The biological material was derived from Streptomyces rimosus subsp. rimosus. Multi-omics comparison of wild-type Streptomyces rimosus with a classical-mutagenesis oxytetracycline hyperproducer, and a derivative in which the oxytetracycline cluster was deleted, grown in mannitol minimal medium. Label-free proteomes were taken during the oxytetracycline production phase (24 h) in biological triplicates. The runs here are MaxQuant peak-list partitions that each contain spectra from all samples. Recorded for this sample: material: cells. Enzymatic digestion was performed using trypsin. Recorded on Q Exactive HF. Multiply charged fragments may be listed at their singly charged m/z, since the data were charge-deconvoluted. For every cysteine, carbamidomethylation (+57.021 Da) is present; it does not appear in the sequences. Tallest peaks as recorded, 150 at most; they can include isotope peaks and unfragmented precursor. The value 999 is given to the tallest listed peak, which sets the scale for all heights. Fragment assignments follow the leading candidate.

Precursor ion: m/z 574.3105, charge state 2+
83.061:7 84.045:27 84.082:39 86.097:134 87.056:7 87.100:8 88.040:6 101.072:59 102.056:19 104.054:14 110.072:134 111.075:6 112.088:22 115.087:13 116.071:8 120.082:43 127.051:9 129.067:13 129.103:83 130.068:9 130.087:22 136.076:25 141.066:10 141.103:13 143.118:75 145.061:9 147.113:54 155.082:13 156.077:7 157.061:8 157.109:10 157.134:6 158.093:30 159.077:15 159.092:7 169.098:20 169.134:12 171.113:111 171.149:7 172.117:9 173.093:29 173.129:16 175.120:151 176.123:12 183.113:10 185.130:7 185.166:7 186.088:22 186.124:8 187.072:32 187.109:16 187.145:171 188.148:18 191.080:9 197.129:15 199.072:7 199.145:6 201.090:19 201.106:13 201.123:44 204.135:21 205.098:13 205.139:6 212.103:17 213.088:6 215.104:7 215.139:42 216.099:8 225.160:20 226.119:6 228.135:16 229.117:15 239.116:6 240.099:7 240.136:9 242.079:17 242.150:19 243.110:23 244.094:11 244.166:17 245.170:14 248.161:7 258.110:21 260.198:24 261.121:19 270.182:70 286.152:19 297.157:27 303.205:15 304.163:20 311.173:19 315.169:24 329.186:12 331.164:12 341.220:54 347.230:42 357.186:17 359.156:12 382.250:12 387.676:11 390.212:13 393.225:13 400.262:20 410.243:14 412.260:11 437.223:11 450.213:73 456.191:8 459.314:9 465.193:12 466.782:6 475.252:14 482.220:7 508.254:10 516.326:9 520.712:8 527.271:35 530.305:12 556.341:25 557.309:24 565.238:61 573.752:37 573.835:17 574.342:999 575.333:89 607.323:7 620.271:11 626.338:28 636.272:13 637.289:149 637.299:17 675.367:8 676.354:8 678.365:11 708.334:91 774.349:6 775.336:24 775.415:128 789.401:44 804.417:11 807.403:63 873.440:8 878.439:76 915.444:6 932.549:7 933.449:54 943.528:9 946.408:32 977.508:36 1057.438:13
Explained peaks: 175.120 -> y1; 637.299 -> y5; 708.334 -> y6; 807.403 -> y7; 878.439 -> y8; 977.508 -> y9; 171.113 -> b2; 270.182 -> b3; 341.220 -> b4; 157.109 -> y1-H2O; 158.093 -> y1-NH3; 620.271 -> y5-NH3; 143.118 -> a2; 242.150 -> AVA internal; 88.040 -> imm D; 112.088 -> imm R-NH3; 136.076 -> imm Y; 172.117 -> b2 iso1; 176.123 -> y1 iso1
Candidates, best first:
- AVVAVAPYSDR | 99%
Modifications: none; Elemental formula: C51H82N14O16; Calculated mass: 1146.6033 Da; Precursor mass error: +2.7 ppm; Bond coverage: 6 of 10; Protein match: Dienelactone hydrolase family protein (SRIMR7_30695, A0ABY3Z904); Protein positions: 91-101; Protein's organism: Streptomyces rimosus; Residues the ladder does not order: A1-V2, P7-D10